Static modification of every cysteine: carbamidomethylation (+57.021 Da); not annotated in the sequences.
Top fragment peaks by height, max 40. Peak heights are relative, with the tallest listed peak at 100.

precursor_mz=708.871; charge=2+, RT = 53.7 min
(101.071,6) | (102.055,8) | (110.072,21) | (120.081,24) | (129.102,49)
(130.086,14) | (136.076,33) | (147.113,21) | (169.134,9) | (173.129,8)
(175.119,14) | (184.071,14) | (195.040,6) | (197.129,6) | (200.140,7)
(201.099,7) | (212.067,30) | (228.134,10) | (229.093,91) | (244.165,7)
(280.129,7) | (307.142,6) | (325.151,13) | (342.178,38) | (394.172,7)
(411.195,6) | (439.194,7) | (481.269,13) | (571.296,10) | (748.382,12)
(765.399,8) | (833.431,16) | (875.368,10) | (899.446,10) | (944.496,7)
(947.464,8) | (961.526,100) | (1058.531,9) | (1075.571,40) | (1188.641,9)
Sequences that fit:
  NNLNPVW[+31.9898]RPFK (prob. 0.85)
  none of these (prob. 0.15)
PTMs: dioxidation on W7 | Elemental formula: C65H97N19O17 | Intensity explained: 72% | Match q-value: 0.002 | Taxon: Homo sapiens | Measured neutral mass: 1415.727 Da | Order taken from the database: P5-V6, W7-F10
Assignments:
immonium F 120.081
y1-18 129.102
y1-17 130.086
y1 147.113
int PV-28 169.134
int PV 197.129
int NL-28 200.140
a2 201.099
b2-17 212.067
int NL 228.134
b2 229.093
b3-17 325.151
b3 342.178
b4-17 439.194
y7^2 481.269
int PVW[+31.9898]R 571.296
y5-17 748.382
y5 765.399
y7-17 944.496
y7 961.526
y8 1075.571

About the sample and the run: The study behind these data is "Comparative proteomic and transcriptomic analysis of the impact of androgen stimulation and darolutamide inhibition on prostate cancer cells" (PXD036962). In terms of species, the sample is from Homo sapiens. Sample details: strain: VCaP; material: prostate cancer cell line. The proteins were cleaved with trypsin. Fragment spectra were generated by HCD and measured on Q Exactive Plus.